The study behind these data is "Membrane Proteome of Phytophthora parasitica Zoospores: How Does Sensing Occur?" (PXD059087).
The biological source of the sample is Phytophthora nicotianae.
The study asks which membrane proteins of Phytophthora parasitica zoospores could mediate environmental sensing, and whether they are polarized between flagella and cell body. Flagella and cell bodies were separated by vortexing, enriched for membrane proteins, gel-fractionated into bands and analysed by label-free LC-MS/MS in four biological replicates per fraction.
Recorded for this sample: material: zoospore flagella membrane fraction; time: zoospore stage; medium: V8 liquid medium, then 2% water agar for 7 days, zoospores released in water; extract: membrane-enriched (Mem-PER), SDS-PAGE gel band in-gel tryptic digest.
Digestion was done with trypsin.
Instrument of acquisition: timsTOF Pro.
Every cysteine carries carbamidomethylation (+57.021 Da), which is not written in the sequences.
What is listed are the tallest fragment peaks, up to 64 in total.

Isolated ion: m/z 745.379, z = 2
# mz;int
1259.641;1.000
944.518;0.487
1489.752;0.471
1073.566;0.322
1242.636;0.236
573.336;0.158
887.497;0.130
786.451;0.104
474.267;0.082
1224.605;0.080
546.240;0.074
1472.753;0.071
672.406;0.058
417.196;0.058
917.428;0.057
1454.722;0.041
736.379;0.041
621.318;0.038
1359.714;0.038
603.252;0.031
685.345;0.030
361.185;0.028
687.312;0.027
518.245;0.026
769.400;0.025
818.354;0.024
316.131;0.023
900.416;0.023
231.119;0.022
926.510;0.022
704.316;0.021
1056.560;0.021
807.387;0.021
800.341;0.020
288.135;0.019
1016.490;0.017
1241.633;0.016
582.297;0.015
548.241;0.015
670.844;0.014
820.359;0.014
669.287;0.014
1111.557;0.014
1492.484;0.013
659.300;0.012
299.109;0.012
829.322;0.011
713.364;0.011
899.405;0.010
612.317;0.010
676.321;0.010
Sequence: MVWEGTNVVLEGR
Assignment confidence: 99%
Mods: none; Calculated monoisotopic mass: 1488.7395 Da; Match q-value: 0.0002; Protein match: Nucleoside diphosphate kinase (AM587_10009963, W2IY18); Residues: 75-87; Organism: Phytophthora nicotianae; Termini: one end was not made by the enzyme; Residues the ladder does not order: M1-V2, E11-R13
Marked peaks: 231.119 = b2, 288.135 = int. WE-CO, 316.131 = int. WE, 361.185 = y3, 417.196 = b3, 474.267 = y4, 518.245 = a4, 546.240 = b4, 573.336 = y5, 621.318 = y11-H2O²⁺, 670.844 = y12-H2O²⁺, 672.406 = y6, 704.316 = b6, 736.379 = parent-H2O²⁺, 786.451 = y7, 800.341 = b7-H2O, 818.354 = b7, 887.497 = y8, 899.405 = b8-H2O, 917.428 = b8, 926.510 = y9-H2O, 944.518 = y9, 1016.490 = b9, 1073.566 = y10, 1111.557 = b10-H2O, 1241.633 = y11-H2O, 1259.641 = y11, 1489.752 = parent